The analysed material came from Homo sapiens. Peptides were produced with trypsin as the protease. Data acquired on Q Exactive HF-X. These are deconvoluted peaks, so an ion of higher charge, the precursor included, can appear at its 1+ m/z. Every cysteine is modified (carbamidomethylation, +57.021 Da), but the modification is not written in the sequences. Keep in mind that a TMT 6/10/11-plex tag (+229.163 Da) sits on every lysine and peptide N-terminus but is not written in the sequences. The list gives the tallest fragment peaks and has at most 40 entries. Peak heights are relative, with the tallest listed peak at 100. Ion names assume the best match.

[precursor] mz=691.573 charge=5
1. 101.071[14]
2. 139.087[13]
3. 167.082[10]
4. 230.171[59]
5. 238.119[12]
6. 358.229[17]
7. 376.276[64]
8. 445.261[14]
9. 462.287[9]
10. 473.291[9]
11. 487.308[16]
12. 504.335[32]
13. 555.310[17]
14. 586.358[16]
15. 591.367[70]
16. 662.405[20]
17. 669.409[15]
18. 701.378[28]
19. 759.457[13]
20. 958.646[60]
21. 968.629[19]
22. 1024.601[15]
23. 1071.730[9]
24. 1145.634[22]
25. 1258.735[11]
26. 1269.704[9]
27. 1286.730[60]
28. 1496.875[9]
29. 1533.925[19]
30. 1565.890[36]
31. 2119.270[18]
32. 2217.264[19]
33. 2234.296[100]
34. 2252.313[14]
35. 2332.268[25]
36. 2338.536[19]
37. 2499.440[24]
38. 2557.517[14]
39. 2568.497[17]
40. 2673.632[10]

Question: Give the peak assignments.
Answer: 2234.296 = b(14)-H3PO4; 591.367 = y(3); 376.276 = y(1); 1286.730 = b(7); 230.171 = tag ion; 1565.890 = b(10)-H3PO4; 504.335 = y(2); 701.378 = b(4); 2332.268 = b(14); 662.405 = y(4); 2217.264 = b(13); 2119.270 = b(13)-H3PO4; 555.310 = b(3)-H2O; 358.229 = b(1); 586.358 = internal PMK; 487.308 = y(2)-NH3; 1024.601 = y(8)-H3PO4; 669.409 = internal PVKD; 445.261 = b(2); 101.071 = immonium Q; 759.457 = y(5); 1258.735 = a(7); 1269.704 = b(7)-NH3; 473.291 = internal KD; 1496.875 = b(9)

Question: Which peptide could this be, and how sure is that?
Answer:
  QSQQPMKPIS[Phospho]PVKDPVS[Phospho]PASQK - high